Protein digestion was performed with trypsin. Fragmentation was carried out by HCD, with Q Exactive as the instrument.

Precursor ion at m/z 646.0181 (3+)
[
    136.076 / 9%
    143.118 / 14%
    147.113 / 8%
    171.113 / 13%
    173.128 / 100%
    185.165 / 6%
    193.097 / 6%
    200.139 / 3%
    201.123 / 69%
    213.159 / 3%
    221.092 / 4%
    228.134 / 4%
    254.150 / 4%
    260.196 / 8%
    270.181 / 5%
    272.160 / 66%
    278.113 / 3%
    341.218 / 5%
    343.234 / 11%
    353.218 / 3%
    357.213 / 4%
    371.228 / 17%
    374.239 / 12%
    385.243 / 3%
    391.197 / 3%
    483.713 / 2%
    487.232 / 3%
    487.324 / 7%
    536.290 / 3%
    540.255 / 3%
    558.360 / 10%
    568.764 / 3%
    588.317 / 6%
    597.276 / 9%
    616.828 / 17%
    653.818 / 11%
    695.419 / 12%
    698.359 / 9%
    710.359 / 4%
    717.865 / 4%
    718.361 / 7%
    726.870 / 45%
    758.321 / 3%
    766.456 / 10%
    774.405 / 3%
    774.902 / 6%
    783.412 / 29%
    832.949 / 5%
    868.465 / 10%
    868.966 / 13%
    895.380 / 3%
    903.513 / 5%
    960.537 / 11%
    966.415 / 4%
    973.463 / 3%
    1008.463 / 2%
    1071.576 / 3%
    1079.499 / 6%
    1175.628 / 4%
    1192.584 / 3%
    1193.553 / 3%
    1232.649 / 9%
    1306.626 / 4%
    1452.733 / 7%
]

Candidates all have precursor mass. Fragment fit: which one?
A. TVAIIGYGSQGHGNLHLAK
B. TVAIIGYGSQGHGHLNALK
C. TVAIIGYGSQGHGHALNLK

It's C: TVAIIGYGSQGHGHALNLK. The counts of b and y ions that match are 7 for A, 9 for B and 11 for C.

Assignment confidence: 99%
Peak labels: 147.113 (y1); 260.196 (y2); 374.239 (y3); 487.324 (y4); 558.360 (y5); 695.419 (y6); 832.949 (y16++); 868.465 (y17++); 201.123 (b2); 272.160 (b3); 385.243 (b4); 357.213 (y3-NH3); 254.150 (b3-H2O); 173.128 (a2); 143.118 (internal-VA-CO); 171.113 (internal-VA); 193.097 (internal-GY-CO); 200.139 (internal-LN-CO); 221.092 (internal-GY); 228.134 (internal-LN); 278.113 (internal-GYG); 341.218 (internal-LNL); 391.197 (internal-IGYG); 136.076 (imm Y); 868.966 (y17++ iso1)